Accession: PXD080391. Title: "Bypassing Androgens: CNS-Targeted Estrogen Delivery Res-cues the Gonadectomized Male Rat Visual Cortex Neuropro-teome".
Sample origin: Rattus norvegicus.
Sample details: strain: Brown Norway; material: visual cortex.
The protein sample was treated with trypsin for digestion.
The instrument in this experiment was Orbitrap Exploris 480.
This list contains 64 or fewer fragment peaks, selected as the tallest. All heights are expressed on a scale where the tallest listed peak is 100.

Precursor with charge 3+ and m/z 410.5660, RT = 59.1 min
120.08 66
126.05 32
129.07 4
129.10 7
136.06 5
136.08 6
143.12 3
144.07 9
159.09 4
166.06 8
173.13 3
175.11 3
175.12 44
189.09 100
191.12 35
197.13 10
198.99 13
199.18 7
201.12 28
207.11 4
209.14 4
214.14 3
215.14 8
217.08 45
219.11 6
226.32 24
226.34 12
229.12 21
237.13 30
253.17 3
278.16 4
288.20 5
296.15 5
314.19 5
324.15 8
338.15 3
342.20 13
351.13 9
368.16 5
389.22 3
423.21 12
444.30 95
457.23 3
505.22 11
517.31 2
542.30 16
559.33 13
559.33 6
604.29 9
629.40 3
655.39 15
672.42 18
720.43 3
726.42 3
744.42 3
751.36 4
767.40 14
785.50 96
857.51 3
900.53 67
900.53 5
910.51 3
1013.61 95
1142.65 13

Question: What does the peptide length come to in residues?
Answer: Residues: 10.

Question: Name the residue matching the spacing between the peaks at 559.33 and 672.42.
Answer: gap=113.09; residue=leucine or isoleucine (L/I); residue mass=113.08

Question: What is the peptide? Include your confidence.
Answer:
  SEIDLLDIRR, probability 99%

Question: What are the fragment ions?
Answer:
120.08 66 unassigned
126.05 32 unassigned
129.07 4 unassigned
129.10 7 unassigned
136.06 5 unassigned
136.08 6 unassigned
143.12 3 unassigned
144.07 9 unassigned
159.09 4 unassigned
166.06 8 unassigned
173.13 3 unassigned
175.11 3 unassigned
175.12 44 y1
189.09 100 a2
191.12 35 unassigned
197.13 10 unassigned
198.99 13 unassigned
199.18 7 unassigned
201.12 28 int(ID-CO)
207.11 4 unassigned
209.14 4 unassigned
214.14 3 y3-NH3(2+)
215.14 8 unassigned
217.08 45 b2
219.11 6 unassigned
226.32 24 unassigned
226.34 12 unassigned
229.12 21 int(ID)
237.13 30 unassigned
253.17 3 unassigned
278.16 4 unassigned
288.20 5 unassigned
296.15 5 unassigned
314.19 5 y2-NH3
324.15 8 unassigned
338.15 3 unassigned
342.20 13 int(IDL)
351.13 9 unassigned
368.16 5 unassigned
389.22 3 unassigned
423.21 12 unassigned
444.30 95 y3
457.23 3 int(DLLD)
505.22 11 unassigned
517.31 2 unassigned
542.30 16 y4-NH3
559.33 13 y4
559.33 6 unassigned
604.29 9 unassigned
629.40 3 unassigned
655.39 15 y5-NH3
672.42 18 y5
720.43 3 unassigned
726.42 3 unassigned
744.42 3 unassigned
751.36 4 unassigned
767.40 14 unassigned
785.50 96 y6
857.51 3 unassigned
900.53 67 y7
900.53 5 unassigned
910.51 3 unassigned
1013.61 95 y8
1142.65 13 y9

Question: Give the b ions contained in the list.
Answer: b2.

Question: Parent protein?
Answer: Annexin A3 (Anxa3, P14669), residues 281 to 290.

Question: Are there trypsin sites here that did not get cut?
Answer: Total missed: 1 (after R9).

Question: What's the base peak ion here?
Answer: The peak at m/z 189.09 comes from a2, that is, the first 2 residues (SE), charge 1+, minus CO.